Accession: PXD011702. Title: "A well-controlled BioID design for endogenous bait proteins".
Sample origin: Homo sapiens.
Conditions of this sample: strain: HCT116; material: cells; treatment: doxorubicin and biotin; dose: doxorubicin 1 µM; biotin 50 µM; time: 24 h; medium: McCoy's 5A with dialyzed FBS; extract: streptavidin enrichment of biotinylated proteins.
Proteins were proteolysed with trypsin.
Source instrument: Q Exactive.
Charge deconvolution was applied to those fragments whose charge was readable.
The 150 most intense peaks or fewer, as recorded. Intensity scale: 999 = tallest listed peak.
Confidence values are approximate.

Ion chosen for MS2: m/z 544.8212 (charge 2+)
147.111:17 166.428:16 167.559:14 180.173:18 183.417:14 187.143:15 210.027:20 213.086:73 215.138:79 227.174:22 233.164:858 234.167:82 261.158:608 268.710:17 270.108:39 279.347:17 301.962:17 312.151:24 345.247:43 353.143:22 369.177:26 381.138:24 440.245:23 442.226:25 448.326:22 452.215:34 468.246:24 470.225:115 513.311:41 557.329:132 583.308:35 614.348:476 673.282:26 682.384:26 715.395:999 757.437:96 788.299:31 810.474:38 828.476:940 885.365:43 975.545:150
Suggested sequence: LFITGPDVVK
Confidence: 0.99
Monoisotopic mass: 1087.6277 Da
Precursor mass error: +0.1 ppm
Measured neutral mass: 1087.628 Da
Residues the ladder does not order: P6-D7
Peak assignments: 147.111 y1+, 345.247 y3+, 557.329 y5+, 614.348 y6+, 715.395 y7+, 828.476 y8+, 975.545 y9+, 261.158 b2+, 810.474 y8-H2O+, 233.164 a2+, 187.143 int(IT-CO), 213.086 int(PD), 215.138 int(IT), 270.108 int(GPD), 312.151 int(PDV), 369.177 int(GPDV), 234.167 a2+ isotope